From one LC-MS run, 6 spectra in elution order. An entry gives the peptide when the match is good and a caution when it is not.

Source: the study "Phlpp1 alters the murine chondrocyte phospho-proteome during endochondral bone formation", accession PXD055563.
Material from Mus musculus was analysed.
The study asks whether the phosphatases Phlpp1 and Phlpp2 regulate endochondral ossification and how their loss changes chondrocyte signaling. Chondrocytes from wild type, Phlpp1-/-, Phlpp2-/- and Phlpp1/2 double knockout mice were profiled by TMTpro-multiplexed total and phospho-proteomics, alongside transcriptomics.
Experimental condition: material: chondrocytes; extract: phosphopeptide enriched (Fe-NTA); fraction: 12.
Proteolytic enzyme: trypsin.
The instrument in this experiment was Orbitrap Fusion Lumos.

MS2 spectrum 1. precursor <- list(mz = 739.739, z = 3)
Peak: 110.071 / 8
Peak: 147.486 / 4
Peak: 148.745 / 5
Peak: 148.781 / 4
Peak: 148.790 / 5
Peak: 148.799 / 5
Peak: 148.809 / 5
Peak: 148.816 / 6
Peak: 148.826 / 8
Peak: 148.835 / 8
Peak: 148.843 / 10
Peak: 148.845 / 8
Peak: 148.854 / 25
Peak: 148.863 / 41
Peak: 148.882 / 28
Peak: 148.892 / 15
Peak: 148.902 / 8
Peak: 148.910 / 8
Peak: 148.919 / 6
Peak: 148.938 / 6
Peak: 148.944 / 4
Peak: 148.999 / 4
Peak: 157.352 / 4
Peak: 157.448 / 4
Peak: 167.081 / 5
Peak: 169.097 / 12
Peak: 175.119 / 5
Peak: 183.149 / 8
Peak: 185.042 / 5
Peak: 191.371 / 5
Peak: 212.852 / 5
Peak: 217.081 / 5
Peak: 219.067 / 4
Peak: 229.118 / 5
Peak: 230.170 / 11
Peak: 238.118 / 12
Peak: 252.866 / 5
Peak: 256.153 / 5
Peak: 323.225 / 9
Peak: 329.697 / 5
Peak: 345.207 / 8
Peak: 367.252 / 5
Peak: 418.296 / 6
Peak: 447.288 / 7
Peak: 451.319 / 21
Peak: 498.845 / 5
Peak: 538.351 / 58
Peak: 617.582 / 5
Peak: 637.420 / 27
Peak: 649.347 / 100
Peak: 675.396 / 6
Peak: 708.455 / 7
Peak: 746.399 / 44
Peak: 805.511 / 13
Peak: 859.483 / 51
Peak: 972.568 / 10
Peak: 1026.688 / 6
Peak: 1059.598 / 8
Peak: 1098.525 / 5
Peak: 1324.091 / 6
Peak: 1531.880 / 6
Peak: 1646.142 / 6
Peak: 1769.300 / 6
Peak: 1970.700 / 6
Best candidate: [TMTpro]-AASDPLLSSVS[Phospho]PAVSK[TMTpro] [strong] or [TMTpro]-AASDPLLSS[Phospho]VSPAVSK[TMTpro] [very weak]
Same sequence; the site is what is uncertain.
PTMs: a TMTpro tag on the N-terminus, phosphorylation on S11 and a TMTpro tag on K16; Species: Mus musculus
Peak labels, taking the likeliest candidate: 649.35 = b4+, 538.35 = y2+, 859.48 = b6+, 746.40 = b5+, 637.42 = y3+, 451.32 = y1+, 805.51 = y5+, 169.10 = internal-PA, 972.57 = b7+, 1059.60 = b8+, 447.29 = b2+, 708.46 = y4+

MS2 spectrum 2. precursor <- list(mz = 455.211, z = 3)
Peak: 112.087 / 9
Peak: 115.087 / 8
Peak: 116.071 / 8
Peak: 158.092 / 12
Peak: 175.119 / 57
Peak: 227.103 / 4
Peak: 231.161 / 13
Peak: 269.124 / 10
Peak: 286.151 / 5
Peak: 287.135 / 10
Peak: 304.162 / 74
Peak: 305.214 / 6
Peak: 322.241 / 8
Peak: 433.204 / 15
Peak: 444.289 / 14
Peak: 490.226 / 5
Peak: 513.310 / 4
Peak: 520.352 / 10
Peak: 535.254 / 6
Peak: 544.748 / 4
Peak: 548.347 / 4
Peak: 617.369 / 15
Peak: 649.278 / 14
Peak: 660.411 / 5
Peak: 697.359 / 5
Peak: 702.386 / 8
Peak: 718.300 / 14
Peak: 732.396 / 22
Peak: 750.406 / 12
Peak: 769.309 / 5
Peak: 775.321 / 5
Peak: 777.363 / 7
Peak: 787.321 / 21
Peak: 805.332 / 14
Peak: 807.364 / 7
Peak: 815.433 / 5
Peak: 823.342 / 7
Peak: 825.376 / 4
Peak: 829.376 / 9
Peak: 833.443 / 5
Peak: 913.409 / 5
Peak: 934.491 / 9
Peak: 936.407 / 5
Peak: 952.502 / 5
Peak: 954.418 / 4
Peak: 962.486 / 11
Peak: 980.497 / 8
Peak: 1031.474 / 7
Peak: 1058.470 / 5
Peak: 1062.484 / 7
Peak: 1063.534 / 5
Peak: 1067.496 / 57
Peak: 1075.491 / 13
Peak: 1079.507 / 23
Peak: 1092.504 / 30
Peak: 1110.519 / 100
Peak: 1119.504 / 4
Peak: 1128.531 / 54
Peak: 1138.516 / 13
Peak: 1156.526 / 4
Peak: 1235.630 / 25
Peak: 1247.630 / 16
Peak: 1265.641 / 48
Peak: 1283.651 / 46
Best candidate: [TMTpro]-RSS[Phospho]DTEER [strong] or [TMTpro]-RSSDT[Phospho]EER [very weak]
Same sequence; the site is what is uncertain.
PTMs: a TMTpro tag on the N-terminus and phosphorylation on S3; Species: Mus musculus
Peak labels, taking the likeliest candidate: 304.16 = y2+, 175.12 = y1+, 732.40 = b4-H3PO4+, 617.37 = b3-H3PO4+, 433.20 = y3+, 805.33 = y7-H3PO4+, 649.28 = y5+, 718.30 = y6-H3PO4+, 231.16 = b1++, 158.09 = y1-NH3+, 962.49 = b6-H3PO4+, 520.35 = a2+, 287.14 = y2-NH3+, 112.09 = immonium R-NH3, 305.21 = tag ion, 833.44 = b5-H3PO4+, 913.41 = b5-H2O+, 286.15 = y2-H2O+, 548.35 = b2+

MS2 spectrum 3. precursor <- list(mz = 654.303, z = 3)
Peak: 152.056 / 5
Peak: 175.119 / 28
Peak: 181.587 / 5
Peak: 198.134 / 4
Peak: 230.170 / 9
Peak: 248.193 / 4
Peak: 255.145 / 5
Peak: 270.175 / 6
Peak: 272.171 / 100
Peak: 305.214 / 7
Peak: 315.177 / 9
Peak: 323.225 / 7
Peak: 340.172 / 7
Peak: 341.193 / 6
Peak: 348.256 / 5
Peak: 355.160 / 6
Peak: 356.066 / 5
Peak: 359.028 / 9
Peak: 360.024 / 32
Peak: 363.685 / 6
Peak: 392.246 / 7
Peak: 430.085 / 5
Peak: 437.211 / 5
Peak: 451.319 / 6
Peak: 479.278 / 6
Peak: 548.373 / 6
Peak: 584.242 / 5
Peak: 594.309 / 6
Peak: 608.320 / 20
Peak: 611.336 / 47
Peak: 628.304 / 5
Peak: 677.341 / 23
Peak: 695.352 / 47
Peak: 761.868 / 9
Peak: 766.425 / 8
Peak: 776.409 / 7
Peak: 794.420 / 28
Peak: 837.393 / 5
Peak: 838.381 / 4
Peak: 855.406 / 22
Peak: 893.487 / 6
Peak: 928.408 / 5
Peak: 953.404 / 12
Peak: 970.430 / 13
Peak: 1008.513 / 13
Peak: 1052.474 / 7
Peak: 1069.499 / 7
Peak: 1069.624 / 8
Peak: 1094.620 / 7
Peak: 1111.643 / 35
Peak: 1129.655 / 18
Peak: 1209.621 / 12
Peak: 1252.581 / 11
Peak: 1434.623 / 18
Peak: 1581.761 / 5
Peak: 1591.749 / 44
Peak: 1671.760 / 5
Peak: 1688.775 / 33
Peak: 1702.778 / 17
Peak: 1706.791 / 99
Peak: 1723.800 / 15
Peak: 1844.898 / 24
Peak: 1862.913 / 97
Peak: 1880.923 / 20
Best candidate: [TMTpro]-SSESVVDEDGGRS[Phospho]PR [very strong]
PTMs: a TMTpro tag on the N-terminus and phosphorylation on S13; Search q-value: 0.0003; Species: Mus musculus
Peak labels: 272.17 = y2+, 611.34 = y6-H3PO4+, 695.35 = b4+, 1591.75 = b13-H3PO4+, 794.42 = b5+, 175.12 = y1+, 677.34 = b4-H2O+, 855.41 = y8-H3PO4+, 608.32 = b3+, 970.43 = y9-H3PO4+, 1008.51 = b7+, 1252.58 = b9+, 761.87 = b12++, 766.43 = a5+, 392.25 = b1+, 776.41 = b5-H2O+, 1069.50 = y10-H3PO4+, 305.21 = tag ion, 363.69 = y7-H3PO4++, 893.49 = b6+, 355.16 = y6++, 341.19 = y3-H3PO4+, 479.28 = b2+, 584.24 = y10++, 255.15 = y2-NH3+, 628.30 = y12-H3PO4++

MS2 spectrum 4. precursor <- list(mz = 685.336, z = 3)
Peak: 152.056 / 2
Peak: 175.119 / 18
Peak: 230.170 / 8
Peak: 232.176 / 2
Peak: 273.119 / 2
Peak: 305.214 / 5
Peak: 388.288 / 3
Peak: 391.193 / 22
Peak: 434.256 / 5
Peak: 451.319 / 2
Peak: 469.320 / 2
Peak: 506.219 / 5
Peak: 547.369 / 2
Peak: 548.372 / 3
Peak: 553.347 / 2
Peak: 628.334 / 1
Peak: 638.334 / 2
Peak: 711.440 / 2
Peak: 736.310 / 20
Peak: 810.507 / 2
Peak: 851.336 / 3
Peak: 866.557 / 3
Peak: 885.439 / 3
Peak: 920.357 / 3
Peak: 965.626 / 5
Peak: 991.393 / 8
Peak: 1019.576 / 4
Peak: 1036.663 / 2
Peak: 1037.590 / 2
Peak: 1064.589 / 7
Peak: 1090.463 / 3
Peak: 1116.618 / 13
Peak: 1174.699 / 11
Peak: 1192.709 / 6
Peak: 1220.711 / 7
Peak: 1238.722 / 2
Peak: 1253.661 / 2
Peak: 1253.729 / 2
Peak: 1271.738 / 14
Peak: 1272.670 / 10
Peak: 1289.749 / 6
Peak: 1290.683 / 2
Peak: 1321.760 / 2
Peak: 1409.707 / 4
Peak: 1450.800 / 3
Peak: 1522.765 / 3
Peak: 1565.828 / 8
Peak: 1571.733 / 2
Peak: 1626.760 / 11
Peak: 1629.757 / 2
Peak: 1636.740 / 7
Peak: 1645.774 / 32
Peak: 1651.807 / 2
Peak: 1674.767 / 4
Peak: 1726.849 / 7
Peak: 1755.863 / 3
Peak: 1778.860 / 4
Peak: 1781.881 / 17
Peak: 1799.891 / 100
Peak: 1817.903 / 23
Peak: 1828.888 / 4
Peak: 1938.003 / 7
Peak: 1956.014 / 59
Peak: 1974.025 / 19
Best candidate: [TMTpro]-EK[TMTpro]VAS[Phospho]DTEDTDR [very strong]
PTMs: a TMTpro tag on the N-terminus, a TMTpro tag on K2 and phosphorylation on S5; Species: Mus musculus
Peak labels: 391.19 = y3+, 736.31 = y6+, 175.12 = y1+, 1565.83 = b9-H3PO4+, 991.39 = y9-H3PO4+, 1220.71 = b6-H3PO4+, 506.22 = y4+, 965.63 = b3+, 434.26 = b1+, 305.21 = tag ion, 851.34 = y7+, 866.56 = b2+, 1522.77 = y11-H3PO4+, 1090.46 = y10-H3PO4+, 920.36 = y8-H3PO4+, 1450.80 = b8-H3PO4+, 1036.66 = b4+, 1321.76 = b7-H3PO4+, 553.35 = b5-H3PO4++, 273.12 = y2-NH3+

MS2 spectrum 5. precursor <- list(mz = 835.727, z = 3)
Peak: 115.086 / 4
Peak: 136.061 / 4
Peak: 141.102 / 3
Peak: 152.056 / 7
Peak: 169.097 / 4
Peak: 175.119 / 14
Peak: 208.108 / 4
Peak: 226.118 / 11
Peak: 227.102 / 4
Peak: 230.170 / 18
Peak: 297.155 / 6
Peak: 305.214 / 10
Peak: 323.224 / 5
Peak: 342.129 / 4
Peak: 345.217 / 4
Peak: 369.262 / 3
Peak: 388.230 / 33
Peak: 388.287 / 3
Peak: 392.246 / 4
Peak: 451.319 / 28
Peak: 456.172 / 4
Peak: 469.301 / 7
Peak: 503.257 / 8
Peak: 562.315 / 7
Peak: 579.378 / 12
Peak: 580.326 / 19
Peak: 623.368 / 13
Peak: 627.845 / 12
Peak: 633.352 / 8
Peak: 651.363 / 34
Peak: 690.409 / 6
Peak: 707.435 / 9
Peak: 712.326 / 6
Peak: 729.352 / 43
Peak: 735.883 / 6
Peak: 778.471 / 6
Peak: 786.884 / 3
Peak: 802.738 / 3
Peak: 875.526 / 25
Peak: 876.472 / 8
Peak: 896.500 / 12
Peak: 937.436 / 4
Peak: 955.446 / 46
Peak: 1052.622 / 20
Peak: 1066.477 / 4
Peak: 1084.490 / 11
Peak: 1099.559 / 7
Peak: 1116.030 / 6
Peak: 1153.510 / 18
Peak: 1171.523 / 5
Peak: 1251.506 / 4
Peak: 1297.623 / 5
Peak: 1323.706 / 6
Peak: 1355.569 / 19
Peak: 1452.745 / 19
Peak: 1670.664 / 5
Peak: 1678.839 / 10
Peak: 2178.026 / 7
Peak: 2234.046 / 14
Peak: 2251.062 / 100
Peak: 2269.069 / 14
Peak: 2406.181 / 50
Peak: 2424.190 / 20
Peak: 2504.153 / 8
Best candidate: [TMTpro]-K[TMTpro]AEDSDS[Phospho]EPEPEDNVR [very strong]
PTMs: a TMTpro tag on the N-terminus, a TMTpro tag on K1 and phosphorylation on S7; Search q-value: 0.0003; Species: Mus musculus
Peak labels: 955.45 = y8+, 729.35 = y6+, 388.23 = y3+, 1052.62 = b4+, 1452.75 = b8-H3PO4+, 1355.57 = y12-H3PO4+, 1153.51 = y10-H3PO4+, 175.12 = y1+, 627.85 = b6++, 1084.49 = y9+, 305.21 = tag ion, 1678.84 = b10-H3PO4+, 503.26 = y4+, 469.30 = b3++, 1323.71 = b7-H3PO4+, 712.33 = y6-NH3+, 1670.66 = y15-H3PO4+, 456.17 = internal-PEDN, 1066.48 = y9-H2O+, 342.13 = internal-PED, 937.44 = b11++, 369.26 = b1++

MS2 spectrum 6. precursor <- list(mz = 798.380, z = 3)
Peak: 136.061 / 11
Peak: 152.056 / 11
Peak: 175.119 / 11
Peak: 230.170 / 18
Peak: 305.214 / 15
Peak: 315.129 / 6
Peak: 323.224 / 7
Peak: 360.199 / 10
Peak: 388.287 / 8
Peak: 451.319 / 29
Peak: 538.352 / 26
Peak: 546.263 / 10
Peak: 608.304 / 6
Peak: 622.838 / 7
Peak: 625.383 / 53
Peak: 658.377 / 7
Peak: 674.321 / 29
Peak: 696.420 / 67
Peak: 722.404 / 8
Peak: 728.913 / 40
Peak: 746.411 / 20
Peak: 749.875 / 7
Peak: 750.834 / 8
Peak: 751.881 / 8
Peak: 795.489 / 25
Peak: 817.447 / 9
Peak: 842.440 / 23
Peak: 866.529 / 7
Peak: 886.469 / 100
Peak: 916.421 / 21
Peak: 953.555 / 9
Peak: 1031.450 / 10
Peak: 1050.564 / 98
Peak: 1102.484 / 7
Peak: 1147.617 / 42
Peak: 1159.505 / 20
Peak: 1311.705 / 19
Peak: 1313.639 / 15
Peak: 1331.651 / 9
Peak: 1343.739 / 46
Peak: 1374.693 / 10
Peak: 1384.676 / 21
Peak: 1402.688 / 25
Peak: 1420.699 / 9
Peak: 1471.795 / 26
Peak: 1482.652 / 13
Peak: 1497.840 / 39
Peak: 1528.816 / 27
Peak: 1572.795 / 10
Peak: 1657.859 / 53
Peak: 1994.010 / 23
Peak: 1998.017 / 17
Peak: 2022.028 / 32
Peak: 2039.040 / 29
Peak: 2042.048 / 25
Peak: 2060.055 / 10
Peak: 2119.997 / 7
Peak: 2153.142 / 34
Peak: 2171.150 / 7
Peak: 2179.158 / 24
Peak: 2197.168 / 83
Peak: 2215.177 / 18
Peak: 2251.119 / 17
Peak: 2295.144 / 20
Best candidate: [TMTpro]-TS[Phospho]RDAS[Phospho]PSSSSAVASSK[TMTpro] [weak] or [TMTpro]-T[Phospho]SRDAS[Phospho]PSSSSAVASSK[TMTpro] [very weak]
Same sequence; the site is what is uncertain.
Species: Mus musculus
Peak labels, taking the likeliest candidate: 696.42 = y4+, 625.38 = y3+, 451.32 = y1+, 538.35 = y2+, 795.49 = y5+, 746.41 = b4-H3PO4+, 1311.71 = y11+, 305.21 = tag ion, 953.56 = y7+, 817.45 = b5-H3PO4+, 750.83 = b12-H3PO4++, 866.53 = y6+